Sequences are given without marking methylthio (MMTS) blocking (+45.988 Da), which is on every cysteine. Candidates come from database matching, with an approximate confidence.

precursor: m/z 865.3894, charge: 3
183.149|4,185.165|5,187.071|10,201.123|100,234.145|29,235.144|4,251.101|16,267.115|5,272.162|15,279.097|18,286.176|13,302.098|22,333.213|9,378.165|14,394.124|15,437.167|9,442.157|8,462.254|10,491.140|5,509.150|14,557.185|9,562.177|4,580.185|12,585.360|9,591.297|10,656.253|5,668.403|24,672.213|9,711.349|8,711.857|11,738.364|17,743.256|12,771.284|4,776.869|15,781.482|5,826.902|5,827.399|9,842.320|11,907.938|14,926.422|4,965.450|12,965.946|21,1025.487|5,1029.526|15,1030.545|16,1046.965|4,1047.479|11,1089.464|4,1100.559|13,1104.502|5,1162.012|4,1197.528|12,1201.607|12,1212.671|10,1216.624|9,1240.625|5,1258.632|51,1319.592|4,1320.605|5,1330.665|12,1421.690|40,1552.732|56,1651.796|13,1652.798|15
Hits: {"SLADDYDYVMYGTAYKFEEVSK": "near certain, 99%"}
Molecular formula: C118H168N24O40S | Theoretical neutral mass: 2593.1570 Da | Precursor error: -4.1 ppm | Explained intensity: 73% | Source protein: DNA-directed RNA polymerases I, II, and III subunit RPABC3 (RPB8, P20436) | Protein positions: 88-109 | Neutral mass: 2593.146 Da
Annotated peaks: 187.071 = int(AD), 201.123 = b2, 234.145 = y2, 251.101 = int(DY-CO), 272.162 = b3, 279.097 = int(DY), 302.098 = int(ADD), 333.213 = y3, 378.165 = int(DYV), 394.124 = int(DDY), 442.157 = int(YDY), 462.254 = y4, 509.150 = int(DDYD), 557.185 = int(DYDY), 591.297 = y5, 711.349 = y12++, 711.857 = y12++ 13C, 738.364 = y6, 776.869 = y13++, 907.938 = y15++, 965.450 = y16++, 965.946 = y16++ 13C, 1029.526 = y8, 1100.559 = y9, 1104.502 = y18++, 1162.012 = y19++, 1197.528 = y20++, 1201.607 = y10, 1240.625 = y11-H2O, 1258.632 = y11, 1421.690 = y12, 1552.732 = y13, 1651.796 = y14, 1652.798 = y14 13C

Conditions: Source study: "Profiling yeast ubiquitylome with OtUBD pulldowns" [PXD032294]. The sample comes from Saccharomyces cerevisiae. Proteins were subjected to digestion with trypsin. Instrument = Q Exactive.